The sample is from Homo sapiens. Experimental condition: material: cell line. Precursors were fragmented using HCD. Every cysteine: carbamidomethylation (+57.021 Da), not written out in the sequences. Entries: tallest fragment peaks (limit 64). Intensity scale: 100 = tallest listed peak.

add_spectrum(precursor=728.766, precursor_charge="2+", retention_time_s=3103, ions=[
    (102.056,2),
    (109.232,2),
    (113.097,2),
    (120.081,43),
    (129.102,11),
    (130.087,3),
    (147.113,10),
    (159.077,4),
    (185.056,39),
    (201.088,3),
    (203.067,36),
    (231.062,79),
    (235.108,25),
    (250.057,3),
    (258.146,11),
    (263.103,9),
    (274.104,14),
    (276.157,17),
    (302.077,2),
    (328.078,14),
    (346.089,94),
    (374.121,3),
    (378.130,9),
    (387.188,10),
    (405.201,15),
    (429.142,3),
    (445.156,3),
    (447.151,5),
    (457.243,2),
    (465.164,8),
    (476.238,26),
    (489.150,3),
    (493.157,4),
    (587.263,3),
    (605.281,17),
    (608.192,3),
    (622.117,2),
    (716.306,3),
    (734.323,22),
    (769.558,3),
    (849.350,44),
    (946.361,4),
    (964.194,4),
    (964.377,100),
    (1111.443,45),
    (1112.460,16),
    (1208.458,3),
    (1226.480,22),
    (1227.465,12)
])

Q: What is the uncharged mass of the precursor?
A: 1455.517 Da, from (m/z − 1.00728) × 2.

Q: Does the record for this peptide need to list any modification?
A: No.

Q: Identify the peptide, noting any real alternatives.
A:
1) DDDFDDEEAEEK 99%

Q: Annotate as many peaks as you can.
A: y1+ +K (147.113) | y2+ +E (276.157) | y3+ +E (405.201) | y4+ +A (476.238) | y5+ +E (605.281) | y6+ +E (734.323) | y7+ +D (849.350) | y8+ +D (964.377) | y9+ +F (1111.443) | y10+ +D (1226.480) | b2+ +DD (231.062) | b3+ +D (346.089) | b4+ +F (493.157) | b5+ +D (608.192) | y1-H2O+ (129.102) | y1-NH3+ (130.087) | y2-H2O+ (258.146) | y3-H2O+ (387.188) | y6-H2O+ (716.306) | y8-H2O+ (946.361) | y10-H2O+ (1208.458) | b3-H2O+ (328.078) | a2+ (203.067) | a4+ (465.164) | EA internal (201.088) | DF-CO internal (235.108) | DF internal (263.103) | DEE internal (374.121) | DDF internal (378.130) | DEEA internal (445.156) | DDEE internal (489.150) | immonium E (102.056) | immonium F (120.081)

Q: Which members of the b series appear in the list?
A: b2, b3, b4 and b5.